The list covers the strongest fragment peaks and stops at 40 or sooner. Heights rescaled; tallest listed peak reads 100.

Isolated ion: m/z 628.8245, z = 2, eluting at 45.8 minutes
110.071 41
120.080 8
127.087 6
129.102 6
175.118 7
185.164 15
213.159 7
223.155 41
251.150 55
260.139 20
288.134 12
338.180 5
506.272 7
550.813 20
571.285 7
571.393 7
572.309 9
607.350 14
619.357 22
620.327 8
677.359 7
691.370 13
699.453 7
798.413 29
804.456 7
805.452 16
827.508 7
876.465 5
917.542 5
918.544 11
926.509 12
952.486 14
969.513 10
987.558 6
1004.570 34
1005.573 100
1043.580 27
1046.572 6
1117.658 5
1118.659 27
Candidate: TWK[+43.0058]GAVYGGFK, low, 40%
Neutral mass: 1255.634 Da
Annotation: 120.080 = immonium F | 129.102 = y1-H2O | 260.139 = a2 | 288.134 = b2 | 571.285 = y5 | 798.413 = y8 | 952.486 = y9-NH3 | 969.513 = y9

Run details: The biological material was derived from Homo sapiens. Recorded for this sample: material: colon biopsy tissue; clinical group: severe ulcerative colitis; treatment: none (no infliximab history). Protein digestion was performed with trypsin. For these measurements the instrument was Orbitrap Exploris 480 and fragmentation was done by HCD.